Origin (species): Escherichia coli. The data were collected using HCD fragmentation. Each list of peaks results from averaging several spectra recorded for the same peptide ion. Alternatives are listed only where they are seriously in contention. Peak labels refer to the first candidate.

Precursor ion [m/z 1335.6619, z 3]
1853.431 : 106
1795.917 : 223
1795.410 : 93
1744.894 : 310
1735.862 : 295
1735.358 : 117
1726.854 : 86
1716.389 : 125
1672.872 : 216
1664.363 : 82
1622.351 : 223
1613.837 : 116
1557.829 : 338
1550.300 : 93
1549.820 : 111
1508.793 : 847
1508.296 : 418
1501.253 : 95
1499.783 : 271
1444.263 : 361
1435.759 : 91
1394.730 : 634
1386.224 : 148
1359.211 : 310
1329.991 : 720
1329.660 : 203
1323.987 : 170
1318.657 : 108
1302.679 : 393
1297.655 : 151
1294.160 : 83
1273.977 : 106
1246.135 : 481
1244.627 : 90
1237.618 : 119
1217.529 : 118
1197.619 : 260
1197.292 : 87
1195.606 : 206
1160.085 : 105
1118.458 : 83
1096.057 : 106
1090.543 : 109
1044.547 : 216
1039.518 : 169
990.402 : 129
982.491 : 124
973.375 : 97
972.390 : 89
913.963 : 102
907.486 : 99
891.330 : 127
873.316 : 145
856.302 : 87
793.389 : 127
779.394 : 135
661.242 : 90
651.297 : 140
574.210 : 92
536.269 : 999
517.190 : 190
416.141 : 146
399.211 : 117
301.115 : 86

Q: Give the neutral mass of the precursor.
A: Mass (neutral) 4003.964 Da, computed as (m/z − 1.00728) × 3.

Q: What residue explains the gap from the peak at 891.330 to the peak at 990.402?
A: The separation is 99.072, consistent with valine (V) at residue mass 99.068.

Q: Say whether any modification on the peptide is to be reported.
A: Modifications to report: none.

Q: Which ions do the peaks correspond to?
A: 399.211 [y3 +HSR], 536.269 [y4 +H], 651.297 [y5 +D], 779.394 [y6 +K], 907.486 [y7 +K], 1044.547 [y8 +H], 1244.627 [y10 +AE], 793.389 [y13++ +GHF], 913.963 [y15++ +LQ], 982.491 [y16++ +H], 1039.518 [y17++ +N], 1096.057 [y18++ +I], 1160.085 [y19++ +Q], 1195.606 [y20++ +A], 1246.135 [y21++ +T], 1302.679 [y22++ +L], 1359.211 [y23++ +L], 1394.730 [y24++ +A], 1444.263 [y25++ +V], 1508.296 [y26++ +Q], 1557.829 [y27++ +V], 1622.351 [y28++ +E], 1672.872 [y29++ +T], 1716.389 [y30++ +S], 1744.894 [y31++ +G], 1795.410 [y32++ +T], 301.115 [b3 +DAN], 416.141 [b4 +D], 517.190 [b5 +T], 574.210 [b6 +G], 661.242 [b7 +S], 891.330 [b9 +TE], 990.402 [b10 +V], 1118.458 [b11 +Q], 1217.529 [b12 +V], 1735.358 [b32++], 1237.618 [y21-NH3++], 1294.160 [y22-NH3++], 1386.224 [y24-NH3++], 1435.759 [y25-NH3++], 1499.783 [y26-NH3++], 1664.363 [y29-NH3++], 873.316 [b9-H2O], 972.390 [b10-H2O], 973.375 [b10-NH3], 1726.854 [b32-NH3++], 1329.660 [prec-H2O+++], 1329.991 [prec-NH3+++], 1508.793 [y26++ M+1], 1735.862 [b32++ M+1], 1795.917 [y32++ M+1]

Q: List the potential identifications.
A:
1. DANDTGSTEVQVALLTAQINHLQGHFAEHKKDHHSR: secure, 99%

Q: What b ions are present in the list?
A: b3, b4, b5, b6, b7, b9, b10, b11, b12 and b32.